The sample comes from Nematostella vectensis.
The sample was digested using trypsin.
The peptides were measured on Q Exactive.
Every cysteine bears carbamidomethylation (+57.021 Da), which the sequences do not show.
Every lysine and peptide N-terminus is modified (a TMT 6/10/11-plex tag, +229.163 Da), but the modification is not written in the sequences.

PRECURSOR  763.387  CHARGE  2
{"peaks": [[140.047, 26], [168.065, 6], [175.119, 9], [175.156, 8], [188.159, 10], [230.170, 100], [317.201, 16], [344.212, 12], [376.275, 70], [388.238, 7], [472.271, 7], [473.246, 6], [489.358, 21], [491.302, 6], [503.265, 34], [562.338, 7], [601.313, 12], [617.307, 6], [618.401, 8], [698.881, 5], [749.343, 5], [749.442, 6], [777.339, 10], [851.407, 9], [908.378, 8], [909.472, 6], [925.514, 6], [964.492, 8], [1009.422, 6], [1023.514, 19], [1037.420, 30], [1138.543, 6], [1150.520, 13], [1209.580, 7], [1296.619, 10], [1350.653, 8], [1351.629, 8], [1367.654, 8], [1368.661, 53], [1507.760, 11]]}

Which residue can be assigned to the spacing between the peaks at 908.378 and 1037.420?
The residue mass of glutamate (E) is 129.043, which matches the gap of 129.042.

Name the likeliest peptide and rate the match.
* SADNCMEIK 90%

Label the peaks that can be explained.
376.275: y(1), 489.358: y(2), 618.401: y(3), 749.442: y(4), 909.472: y(5), 1023.514: y(6), 1138.543: y(7), 1209.580: y(8), 317.201: b(1), 388.238: b(2), 503.265: b(3), 617.307: b(4), 777.339: b(5), 908.378: b(6), 1037.420: b(7), 749.343: a(5), 1009.422: a(7), 230.170: cleaved tag

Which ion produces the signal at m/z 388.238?
At m/z 388.238 the ion is b(2), which denotes the first 2 residues (SA), charge 1+.